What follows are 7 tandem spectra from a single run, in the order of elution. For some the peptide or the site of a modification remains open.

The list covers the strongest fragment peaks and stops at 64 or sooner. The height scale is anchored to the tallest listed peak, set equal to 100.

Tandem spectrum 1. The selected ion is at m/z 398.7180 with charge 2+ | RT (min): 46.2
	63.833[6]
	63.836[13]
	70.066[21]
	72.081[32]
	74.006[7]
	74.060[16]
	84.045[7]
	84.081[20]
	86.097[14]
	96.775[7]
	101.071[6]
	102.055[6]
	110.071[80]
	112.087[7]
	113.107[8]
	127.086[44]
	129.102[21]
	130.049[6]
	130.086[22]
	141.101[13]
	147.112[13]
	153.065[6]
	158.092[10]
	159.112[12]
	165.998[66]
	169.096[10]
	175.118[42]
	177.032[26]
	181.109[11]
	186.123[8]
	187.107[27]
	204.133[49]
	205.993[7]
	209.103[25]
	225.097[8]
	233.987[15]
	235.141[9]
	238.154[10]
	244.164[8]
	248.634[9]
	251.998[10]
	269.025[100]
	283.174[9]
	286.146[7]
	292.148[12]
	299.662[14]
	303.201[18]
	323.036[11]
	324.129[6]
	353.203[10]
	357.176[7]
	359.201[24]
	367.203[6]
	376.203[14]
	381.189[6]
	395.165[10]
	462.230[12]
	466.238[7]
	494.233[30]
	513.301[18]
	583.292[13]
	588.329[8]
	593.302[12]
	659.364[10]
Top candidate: no confident match
Precursor neutral mass: 795.421 Da

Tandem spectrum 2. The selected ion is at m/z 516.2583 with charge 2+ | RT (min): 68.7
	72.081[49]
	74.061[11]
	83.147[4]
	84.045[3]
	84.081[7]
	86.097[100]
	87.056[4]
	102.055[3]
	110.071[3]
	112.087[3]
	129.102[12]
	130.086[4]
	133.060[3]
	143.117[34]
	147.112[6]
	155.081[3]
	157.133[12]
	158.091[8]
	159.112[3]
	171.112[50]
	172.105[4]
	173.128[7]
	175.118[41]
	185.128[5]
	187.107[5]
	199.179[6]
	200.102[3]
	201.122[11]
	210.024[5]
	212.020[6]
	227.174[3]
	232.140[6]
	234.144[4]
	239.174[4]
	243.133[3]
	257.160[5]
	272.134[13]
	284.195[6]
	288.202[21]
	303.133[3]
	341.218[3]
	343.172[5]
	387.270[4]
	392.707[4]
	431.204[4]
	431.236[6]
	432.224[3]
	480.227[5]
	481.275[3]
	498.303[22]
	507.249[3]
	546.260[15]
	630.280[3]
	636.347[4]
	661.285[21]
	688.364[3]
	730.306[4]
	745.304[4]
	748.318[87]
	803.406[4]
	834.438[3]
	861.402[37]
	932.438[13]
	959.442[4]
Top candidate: VAISDN(deam)AQGR [95%]
Modifications: deamidation on N6
Backbone bonds with an ion: 8 of 9
Precursor neutral mass: 1030.502 Da
Interpreted peaks:
	72.081[49] "imm V"
	74.061[11] "?"
	83.147[4] "?"
	84.045[3] "imm Q-NH3"
	84.081[7] "?"
	86.097[100] "imm L/I"
	87.056[4] "?"
	102.055[3] "?"
	110.071[3] "?"
	112.087[3] "imm R-NH3"
	129.102[12] "?"
	130.086[4] "?"
	133.060[3] "?"
	143.117[34] "a2"
	147.112[6] "?"
	155.081[3] "?"
	157.133[12] "AI-CO internal"
	158.091[8] "y1-NH3"
	159.112[3] "?"
	171.112[50] "b2"
	172.105[4] "AQ-CO internal"
	173.128[7] "IS-CO internal"
	175.118[41] "y1"
	185.128[5] "AI internal"
	187.107[5] "?"
	199.179[6] "?"
	200.102[3] "AQ internal"
	201.122[11] "IS internal"
	210.024[5] "?"
	212.020[6] "?"
	227.174[3] "?"
	232.140[6] "y2"
	234.144[4] "?"
	239.174[4] "?"
	243.133[3] "?"
	257.160[5] "?"
	272.134[13] "?"
	284.195[6] "b3"
	288.202[21] "?"
	303.133[3] "?"
	341.218[3] "?"
	343.172[5] "y3-NH3"
	387.270[4] "?"
	392.707[4] "?"
	431.204[4] "y8^2"
	431.236[6] "y4"
	432.224[3] "?"
	480.227[5] "?"
	481.275[3] "?"
	498.303[22] "?"
	507.249[3] "prec-H2O^2"
	546.260[15] "y5"
	630.280[3] "?"
	636.347[4] "?"
	661.285[21] "y6"
	688.364[3] "?"
	730.306[4] "y7-H2O"
	745.304[4] "?"
	748.318[87] "y7"
	803.406[4] "?"
	834.438[3] "?"
	861.402[37] "y8"
	932.438[13] "y9"
	959.442[4] "?"

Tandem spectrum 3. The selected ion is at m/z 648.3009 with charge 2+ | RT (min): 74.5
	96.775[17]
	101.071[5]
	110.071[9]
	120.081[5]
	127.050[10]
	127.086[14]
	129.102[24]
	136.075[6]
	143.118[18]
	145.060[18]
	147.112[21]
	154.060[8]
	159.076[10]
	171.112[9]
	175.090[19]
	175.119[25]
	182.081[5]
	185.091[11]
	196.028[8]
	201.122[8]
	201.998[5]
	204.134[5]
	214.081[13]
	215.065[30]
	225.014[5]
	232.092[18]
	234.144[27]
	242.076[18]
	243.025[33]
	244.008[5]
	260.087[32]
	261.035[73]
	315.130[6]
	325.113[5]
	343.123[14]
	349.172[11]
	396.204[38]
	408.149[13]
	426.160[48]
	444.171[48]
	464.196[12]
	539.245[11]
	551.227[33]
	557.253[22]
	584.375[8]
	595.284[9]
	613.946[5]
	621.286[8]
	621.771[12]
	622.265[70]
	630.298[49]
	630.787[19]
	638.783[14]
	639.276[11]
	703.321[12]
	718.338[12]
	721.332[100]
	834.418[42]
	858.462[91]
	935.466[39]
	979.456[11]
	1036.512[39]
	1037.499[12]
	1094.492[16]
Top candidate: (cam)-DSTTIVASDDSK [55%]; alternatively D(cam)STTIVASDDSK [15%]
Precursor neutral mass: 1294.587 Da
Interpreted peaks (first sequence):
	96.775[17] "?"
	101.071[5] "?"
	110.071[9] "?"
	120.081[5] "?"
	127.050[10] "?"
	127.086[14] "?"
	129.102[24] "y1-H2O"
	136.075[6] "?"
	143.118[18] "VA-CO internal"
	145.060[18] "a1"
	147.112[21] "y1"
	154.060[8] "?"
	159.076[10] "AS internal"
	171.112[9] "VA internal"
	175.090[19] "?"
	175.119[25] "?"
	182.081[5] "?"
	185.091[11] "?"
	196.028[8] "?"
	201.122[8] "?"
	201.998[5] "?"
	204.134[5] "?"
	214.081[13] "?"
	215.065[30] "?"
	225.014[5] "?"
	232.092[18] "a2"
	234.144[27] "y2"
	242.076[18] "b2-H2O"
	243.025[33] "?"
	244.008[5] "?"
	260.087[32] "b2"
	261.035[73] "?"
	315.130[6] "?"
	325.113[5] "?"
	343.123[14] "b3-H2O"
	349.172[11] "y3"
	396.204[38] "?"
	408.149[13] "?"
	426.160[48] "?"
	444.171[48] "b4-H2O"
	464.196[12] "y4"
	539.245[11] "?"
	551.227[33] "y5"
	557.253[22] "b5-H2O"
	584.375[8] "?"
	595.284[9] "?"
	613.946[5] "?"
	621.286[8] "?"
	621.771[12] "?"
	622.265[70] "y6"
	630.298[49] "?"
	630.787[19] "?"
	638.783[14] "?"
	639.276[11] "?"
	703.321[12] "y7-H2O"
	718.338[12] "?"
	721.332[100] "y7"
	834.418[42] "y8"
	858.462[91] "?"
	935.466[39] "y9"
	979.456[11] "?"
	1036.512[39] "y10"
	1037.499[12] "?"
	1094.492[16] "?"

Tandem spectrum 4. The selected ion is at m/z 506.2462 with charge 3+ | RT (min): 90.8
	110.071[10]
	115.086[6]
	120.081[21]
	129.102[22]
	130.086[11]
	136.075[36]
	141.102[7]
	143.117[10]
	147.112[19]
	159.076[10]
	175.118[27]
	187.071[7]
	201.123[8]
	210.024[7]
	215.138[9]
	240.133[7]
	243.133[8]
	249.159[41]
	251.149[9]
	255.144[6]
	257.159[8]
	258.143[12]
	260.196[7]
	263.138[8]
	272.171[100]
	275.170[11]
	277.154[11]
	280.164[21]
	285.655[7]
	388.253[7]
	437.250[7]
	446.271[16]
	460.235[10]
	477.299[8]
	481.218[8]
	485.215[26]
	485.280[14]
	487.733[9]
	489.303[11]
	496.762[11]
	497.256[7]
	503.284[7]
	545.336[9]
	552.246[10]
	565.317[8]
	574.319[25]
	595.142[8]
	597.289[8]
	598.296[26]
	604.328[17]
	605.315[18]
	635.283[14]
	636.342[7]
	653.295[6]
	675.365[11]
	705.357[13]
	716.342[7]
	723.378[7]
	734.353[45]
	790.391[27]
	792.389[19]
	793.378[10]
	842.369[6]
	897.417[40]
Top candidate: NHGTAATASMADQLK isolated at M+1 [99%]
Modifications: none
Backbone bonds with an ion: 10 of 14
Precursor neutral mass: 1515.717 Da (M+1 peak)
Interpreted peaks:
	110.071[10] "imm H"
	115.086[6] "?"
	120.081[21] "?"
	129.102[22] "y1-H2O"
	130.086[11] "y1-NH3"
	136.075[36] "?"
	141.102[7] "?"
	143.117[10] "?"
	147.112[19] "y1"
	159.076[10] "?"
	175.118[27] "?"
	187.071[7] "?"
	201.123[8] "?"
	210.024[7] "?"
	215.138[9] "?"
	240.133[7] "?"
	243.133[8] "?"
	249.159[41] "?"
	251.149[9] "?"
	255.144[6] "?"
	257.159[8] "?"
	258.143[12] "?"
	260.196[7] "y2"
	263.138[8] "?"
	272.171[100] "?"
	275.170[11] "?"
	277.154[11] "?"
	280.164[21] "?"
	285.655[7] "?"
	388.253[7] "y3"
	437.250[7] "?"
	446.271[16] "?"
	460.235[10] "?"
	477.299[8] "?"
	481.218[8] "b5"
	485.215[26] "?"
	485.280[14] "?"
	487.733[9] "?"
	489.303[11] "?"
	496.762[11] "?"
	497.256[7] "?"
	503.284[7] "y4"
	545.336[9] "?"
	552.246[10] "b6"
	565.317[8] "?"
	574.319[25] "y5"
	595.142[8] "?"
	597.289[8] "?"
	598.296[26] "?"
	604.328[17] "?"
	605.315[18] "?"
	635.283[14] "b7-H2O"
	636.342[7] "?"
	653.295[6] "b7"
	675.365[11] "?"
	705.357[13] "y6"
	716.342[7] "?"
	723.378[7] "?"
	734.353[45] "?"
	790.391[27] "?"
	792.389[19] "y7"
	793.378[10] "?"
	842.369[6] "?"
	897.417[40] "?"

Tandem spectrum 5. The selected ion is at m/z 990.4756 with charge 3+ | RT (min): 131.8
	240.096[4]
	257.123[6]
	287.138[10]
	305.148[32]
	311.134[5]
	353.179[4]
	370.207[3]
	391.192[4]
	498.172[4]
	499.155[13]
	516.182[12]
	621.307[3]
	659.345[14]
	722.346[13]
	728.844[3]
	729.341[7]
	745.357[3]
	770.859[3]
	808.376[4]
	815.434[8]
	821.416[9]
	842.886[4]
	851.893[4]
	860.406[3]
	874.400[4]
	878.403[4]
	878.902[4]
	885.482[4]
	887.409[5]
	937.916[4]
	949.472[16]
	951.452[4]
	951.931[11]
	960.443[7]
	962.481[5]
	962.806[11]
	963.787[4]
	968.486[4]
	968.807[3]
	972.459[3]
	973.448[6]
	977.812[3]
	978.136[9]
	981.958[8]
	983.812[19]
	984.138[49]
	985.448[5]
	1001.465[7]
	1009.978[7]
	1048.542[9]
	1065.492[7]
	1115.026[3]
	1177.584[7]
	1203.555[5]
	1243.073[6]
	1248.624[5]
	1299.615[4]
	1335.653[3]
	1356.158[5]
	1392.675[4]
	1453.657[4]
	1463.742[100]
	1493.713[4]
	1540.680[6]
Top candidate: QQLINSHQTHATDTGSAEVQVAM(ox)LSER isolated at M+2 [95%]
Modifications: oxidation on M23
Backbone bonds with an ion: 14 of 26
Precursor neutral mass: 2968.405 Da (M+2 peak)
Interpreted peaks:
	240.096[4] "b2-NH3"
	257.123[6] "b2"
	287.138[10] "y2-NH3"
	305.148[32] "?"
	311.134[5] "?"
	353.179[4] "b3-NH3"
	370.207[3] "b3"
	391.192[4] "y3"
	498.172[4] "?"
	499.155[13] "?"
	516.182[12] "?"
	621.307[3] "b11-NH3^2"
	659.345[14] "?"
	722.346[13] "y6"
	728.844[3] "b13-H2O^2"
	729.341[7] "b13-NH3^2"
	745.357[3] "?"
	770.859[3] "?"
	808.376[4] "b15-NH3^2"
	815.434[8] "?"
	821.416[9] "b7"
	842.886[4] "?"
	851.893[4] "b16-NH3^2"
	860.406[3] "b16^2"
	874.400[4] "?"
	878.403[4] "?"
	878.902[4] "?"
	885.482[4] "y8-CH4SO"
	887.409[5] "b17-NH3^2"
	937.916[4] "?"
	949.472[16] "b8"
	951.452[4] "?"
	951.931[11] "b18-NH3^2"
	960.443[7] "b18^2"
	962.481[5] "?"
	962.806[11] "?"
	963.787[4] "?"
	968.486[4] "?"
	968.807[3] "?"
	972.459[3] "?"
	973.448[6] "?"
	977.812[3] "?"
	978.136[9] "?"
	981.958[8] "?"
	983.812[19] "prec-H2O^3"
	984.138[49] "prec-NH3^3"
	985.448[5] "?"
	1001.465[7] "b19-NH3^2"
	1009.978[7] "b19^2"
	1048.542[9] "y9"
	1065.492[7] "b20-NH3^2"
	1115.026[3] "b21-NH3^2"
	1177.584[7] "y10"
	1203.555[5] "?"
	1243.073[6] "y23^2"
	1248.624[5] "y11"
	1299.615[4] "y24^2"
	1335.653[3] "y12"
	1356.158[5] "y25^2"
	1392.675[4] "y13"
	1453.657[4] "?"
	1463.742[100] "?"
	1493.713[4] "y14"
	1540.680[6] "?"

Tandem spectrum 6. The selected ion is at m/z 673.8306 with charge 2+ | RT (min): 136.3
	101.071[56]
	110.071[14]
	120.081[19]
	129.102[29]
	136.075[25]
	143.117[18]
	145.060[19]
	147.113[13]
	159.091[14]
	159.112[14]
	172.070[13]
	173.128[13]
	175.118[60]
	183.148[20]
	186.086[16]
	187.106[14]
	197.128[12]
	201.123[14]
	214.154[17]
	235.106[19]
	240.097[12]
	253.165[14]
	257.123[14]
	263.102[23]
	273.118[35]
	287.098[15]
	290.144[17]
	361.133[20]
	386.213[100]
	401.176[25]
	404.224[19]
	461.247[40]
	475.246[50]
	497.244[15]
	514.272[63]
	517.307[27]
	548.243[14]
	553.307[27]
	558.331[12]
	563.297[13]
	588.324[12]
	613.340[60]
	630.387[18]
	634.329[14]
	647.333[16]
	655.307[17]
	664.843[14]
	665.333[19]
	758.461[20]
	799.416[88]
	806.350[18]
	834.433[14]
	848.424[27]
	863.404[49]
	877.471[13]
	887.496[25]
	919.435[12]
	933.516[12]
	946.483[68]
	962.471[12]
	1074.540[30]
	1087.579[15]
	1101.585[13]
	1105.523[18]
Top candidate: SGQQFWVQPNR [99%]
Modifications: none
Backbone bonds with an ion: 8 of 10
Precursor neutral mass: 1345.647 Da
Cleavage: one end was not made by the enzyme
Interpreted peaks:
	101.071[56] "imm Q"
	110.071[14] "?"
	120.081[19] "imm F"
	129.102[29] "?"
	136.075[25] "?"
	143.117[18] "?"
	145.060[19] "b2"
	147.113[13] "?"
	159.091[14] "imm W"
	159.112[14] "?"
	172.070[13] "?"
	173.128[13] "?"
	175.118[60] "y1"
	183.148[20] "?"
	186.086[16] "?"
	187.106[14] "?"
	197.128[12] "?"
	201.123[14] "?"
	214.154[17] "?"
	235.106[19] "?"
	240.097[12] "?"
	253.165[14] "?"
	257.123[14] "?"
	263.102[23] "?"
	273.118[35] "b3"
	287.098[15] "?"
	290.144[17] "?"
	361.133[20] "?"
	386.213[100] "y3"
	401.176[25] "b4"
	404.224[19] "?"
	461.247[40] "?"
	475.246[50] "?"
	497.244[15] "y4-NH3"
	514.272[63] "y4"
	517.307[27] "?"
	548.243[14] "b5"
	553.307[27] "?"
	558.331[12] "?"
	563.297[13] "?"
	588.324[12] "?"
	613.340[60] "y5"
	630.387[18] "?"
	634.329[14] "?"
	647.333[16] "?"
	655.307[17] "?"
	664.843[14] "?"
	665.333[19] "?"
	758.461[20] "?"
	799.416[88] "y6"
	806.350[18] "?"
	834.433[14] "?"
	848.424[27] "?"
	863.404[49] "?"
	877.471[13] "?"
	887.496[25] "?"
	919.435[12] "?"
	933.516[12] "?"
	946.483[68] "y7"
	962.471[12] "?"
	1074.540[30] "y8"
	1087.579[15] "?"
	1101.585[13] "?"
	1105.523[18] "?"

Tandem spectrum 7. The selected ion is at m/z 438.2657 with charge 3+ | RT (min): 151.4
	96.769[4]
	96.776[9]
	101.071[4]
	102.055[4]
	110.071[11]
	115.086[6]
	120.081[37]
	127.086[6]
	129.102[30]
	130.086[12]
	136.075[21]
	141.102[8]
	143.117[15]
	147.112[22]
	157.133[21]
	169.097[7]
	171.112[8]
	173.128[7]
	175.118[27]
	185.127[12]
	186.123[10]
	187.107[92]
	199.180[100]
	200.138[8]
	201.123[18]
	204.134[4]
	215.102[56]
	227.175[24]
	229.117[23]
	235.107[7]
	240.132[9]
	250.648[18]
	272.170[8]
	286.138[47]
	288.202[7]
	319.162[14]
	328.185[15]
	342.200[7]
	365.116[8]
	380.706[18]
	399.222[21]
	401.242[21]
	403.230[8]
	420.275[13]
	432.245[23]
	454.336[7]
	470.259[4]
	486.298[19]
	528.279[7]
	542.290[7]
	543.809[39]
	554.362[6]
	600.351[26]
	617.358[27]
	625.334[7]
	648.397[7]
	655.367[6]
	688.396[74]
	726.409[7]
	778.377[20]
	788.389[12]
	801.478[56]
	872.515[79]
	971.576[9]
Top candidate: ILDVALAK(cam)IGDK [90%]
Modifications: carbamidomethylation on K8
Backbone bonds with an ion: 10 of 11
Precursor neutral mass: 1311.775 Da
Interpreted peaks:
	96.769[4] "?"
	96.776[9] "?"
	101.071[4] "?"
	102.055[4] "?"
	110.071[11] "?"
	115.086[6] "?"
	120.081[37] "?"
	127.086[6] "?"
	129.102[30] "y1-H2O"
	130.086[12] "y1-NH3"
	136.075[21] "?"
	141.102[8] "?"
	143.117[15] "VA-CO internal"
	147.112[22] "y1"
	157.133[21] "AL-CO internal"
	169.097[7] "?"
	171.112[8] "VA internal"
	173.128[7] "?"
	175.118[27] "?"
	185.127[12] "AL internal"
	186.123[10] "?"
	187.107[92] "DV-CO internal"
	199.180[100] "a2"
	200.138[8] "?"
	201.123[18] "LD-CO internal"
	204.134[4] "?"
	215.102[56] "DV internal"
	227.175[24] "b2"
	229.117[23] "LD internal"
	235.107[7] "?"
	240.132[9] "?"
	250.648[18] "?"
	272.170[8] "?"
	286.138[47] "DVA internal"
	288.202[7] "?"
	319.162[14] "y3"
	328.185[15] "LDV internal"
	342.200[7] "b3"
	365.116[8] "?"
	380.706[18] "?"
	399.222[21] "LDVA internal"
	401.242[21] "y7^2"
	403.230[8] "?"
	420.275[13] "?"
	432.245[23] "y4"
	454.336[7] "?"
	470.259[4] "?"
	486.298[19] "y9^2"
	528.279[7] "?"
	542.290[7] "?"
	543.809[39] "y10^2"
	554.362[6] "?"
	600.351[26] "y11^2"
	617.358[27] "y5"
	625.334[7] "?"
	648.397[7] "?"
	655.367[6] "?"
	688.396[74] "y6"
	726.409[7] "?"
	778.377[20] "?"
	788.389[12] "?"
	801.478[56] "y7"
	872.515[79] "y8"
	971.576[9] "y9"

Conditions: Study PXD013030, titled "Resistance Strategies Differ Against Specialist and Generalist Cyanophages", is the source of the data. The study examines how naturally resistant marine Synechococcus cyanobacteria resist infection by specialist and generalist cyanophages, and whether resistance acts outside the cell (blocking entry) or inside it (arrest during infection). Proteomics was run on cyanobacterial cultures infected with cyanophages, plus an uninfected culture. The sample: organism: Synechococcus; treatment: cyanophage infection. The protease used was trypsin. Instrument: Q Exactive; fragmentation: HCD.